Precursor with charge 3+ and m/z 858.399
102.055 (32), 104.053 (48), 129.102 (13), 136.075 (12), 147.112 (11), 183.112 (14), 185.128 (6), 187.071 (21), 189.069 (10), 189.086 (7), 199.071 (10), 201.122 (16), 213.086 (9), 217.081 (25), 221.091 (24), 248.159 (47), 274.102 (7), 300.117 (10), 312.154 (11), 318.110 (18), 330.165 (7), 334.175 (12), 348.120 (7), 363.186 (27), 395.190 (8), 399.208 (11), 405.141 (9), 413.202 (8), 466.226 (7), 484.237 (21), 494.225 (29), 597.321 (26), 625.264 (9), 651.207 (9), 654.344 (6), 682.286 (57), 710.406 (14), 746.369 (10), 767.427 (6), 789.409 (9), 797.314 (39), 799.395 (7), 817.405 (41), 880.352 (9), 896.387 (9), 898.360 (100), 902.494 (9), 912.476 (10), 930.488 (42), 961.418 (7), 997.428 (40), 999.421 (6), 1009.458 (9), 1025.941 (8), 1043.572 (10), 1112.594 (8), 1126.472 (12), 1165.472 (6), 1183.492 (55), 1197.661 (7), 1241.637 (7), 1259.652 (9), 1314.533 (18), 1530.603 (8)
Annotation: 147.112 (y1 +K) | 248.159 (y2 +T) | 363.186 (y3 +D) | 494.225 (y4 +M) | 625.264 (y5 +M) | 682.286 (y6 +G) | 797.314 (y7 +D) | 898.360 (y8 +T) | 997.428 (y9 +V) | 1126.472 (y10 +E) | 1183.492 (y11 +G) | 1314.533 (y12 +M) | 1530.603 (y14 +SE) | 221.091 (b2 +YG) | 334.175 (b3 +L) | 746.369 (b7) | 817.405 (b8 +A) | 930.488 (b9 +I) | 1043.572 (b10 +L) | 1259.652 (b12 +SE) | 129.102 (y1-H2O) | 880.352 (y8-H2O) | 1165.472 (y11-H2O) | 799.395 (b8-H2O) | 912.476 (b9-H2O) | 1112.594 (b11-H2O) | 1241.637 (b12-H2O) | 789.409 (a8) | 902.494 (a9) | 183.112 (internal-SL-H2O) | 185.128 (internal-LA) | 187.071 (internal-GE) | 189.069 (internal-MG) | 189.086 (internal-SE-CO) | 199.071 (internal-SE-H2O) | 201.122 (internal-SL) | 213.086 (internal-PD) | 217.081 (internal-SE) | 274.102 (internal-TDG) | 300.117 (internal-PDS) | 312.154 (internal-LSE-H2O) | 318.110 (internal-EMG) | 330.165 (internal-LSE) | 348.120 (internal-SEM) | 405.141 (internal-SEMG) | 413.202 (internal-LPDS) | 484.237 (internal-PDSLA) | 597.321 (internal-PDSLAI) | 102.055 (Imm-E) | 104.053 (Imm-M) | 136.075 (Imm-Y)
Rank 1: YGLPDSLAILSEMGEVTDGMMDTK - secure
Modified residues: none; Bonds covered: 18 of 23; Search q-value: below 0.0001; Source protein: PAT complex subunit CCDC47 (CCDC47, Q96A33); Protein positions: 293-316

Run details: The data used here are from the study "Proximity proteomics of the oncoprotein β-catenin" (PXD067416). The sample was prepared from Homo sapiens. The sample was digested using trypsin. The fragmentation method was HCD, and the measurements were made on LTQ Orbitrap Velos.